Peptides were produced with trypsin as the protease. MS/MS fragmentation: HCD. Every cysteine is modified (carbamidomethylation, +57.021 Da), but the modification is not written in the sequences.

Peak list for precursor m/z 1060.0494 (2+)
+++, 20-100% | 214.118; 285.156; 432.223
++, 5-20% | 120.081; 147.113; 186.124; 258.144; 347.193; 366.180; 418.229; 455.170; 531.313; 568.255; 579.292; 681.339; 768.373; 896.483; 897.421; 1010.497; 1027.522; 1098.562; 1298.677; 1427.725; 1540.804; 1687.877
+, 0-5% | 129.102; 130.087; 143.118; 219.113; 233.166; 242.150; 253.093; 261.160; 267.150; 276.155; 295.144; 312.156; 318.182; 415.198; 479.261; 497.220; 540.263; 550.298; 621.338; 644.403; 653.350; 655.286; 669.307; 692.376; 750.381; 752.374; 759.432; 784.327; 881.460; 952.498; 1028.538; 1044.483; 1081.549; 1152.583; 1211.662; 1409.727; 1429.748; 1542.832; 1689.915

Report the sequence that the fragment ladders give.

Precursor record: m/z 1060.0494 | charge 2+ | neutral mass 2118.084 Da.

From the C-terminus, the y series, with water plus one proton (19.018) as its origin:
y1 147.113: +128.095 = K
y2 276.155: +129.042 = E
y3 347.193: +71.038 = A
y4 418.229: +71.036 = A
y5 531.313: +113.084 = L/I
y6 644.403: +113.090 = L/I
y7 759.432: +115.029 = D
y8 896.483: +137.051 = H
y9 1027.522: +131.039 = M
y10 1098.562: +71.040 = A
y12 1298.677: +200.115 = possibly L/I + S, or T + V
y13 1427.725: +129.048 = E
y14 1540.804: +113.079 = L/I
y15 1687.877: +147.073 = F
Step from the final y ion to the whole peptide (MH+): 431.21 = a gap of unknown composition

The b ladder begins at 1.007 (a proton) and is read from the N-terminus:
b2 214.118: +213.111 = possibly G + R, or N + V
b3 285.156: +71.038 = A
b4 432.223: +147.067 = F
b5 579.292: +147.069 = F
b6 692.376: +113.084 = L/I

These singly charged ions give only part of the sequence: <gap 213.111>AFFLE<gap 200.115>AMHDLLAAEK. Any L could be I.

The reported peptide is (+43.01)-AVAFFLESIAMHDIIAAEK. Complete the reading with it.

213.111 = (+43.01)-AV (calculated 213.111)
200.115 = SI (calculated 200.116)
The peptide's calculated mass is 2118.082 Da.

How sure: confident
Assigned peaks:
| m/z | ion |
|---|---|
| 147.113 | y1 |
| 276.155 | y2 |
| 347.193 | y3 |
| 418.229 | y4 |
| 531.313 | y5 |
| 644.403 | y6 |
| 759.432 | y7 |
| 896.483 | y8 |
| 1027.522 | y9 |
| 1098.562 | y10 |
| 1298.677 | y12 |
| 1427.725 | y13 |
| 1540.804 | y14 |
| 1687.877 | y15 |
| 214.118 | b2 |
| 285.156 | b3 |
| 432.223 | b4 |
| 579.292 | b5 |
| 692.376 | b6 |
| 129.102 | y1-H2O |
| 130.087 | y1-NH3 |
| 258.144 | y2-H2O |
| 1010.497 | y9-NH3 |
| 186.124 | a2 |
| 219.113 | int AF |
| 233.166 | int FL-CO |
| 253.093 | int HD |
| 261.160 | int FL |
| 267.150 | int FF-CO |
| 295.144 | int FF |
| 318.182 | int VAF |
| 366.180 | int AFF |
| 455.170 | int AMHD |
| 479.261 | int AFFL |
| 497.220 | int MHDI |
| 120.081 | immonium F |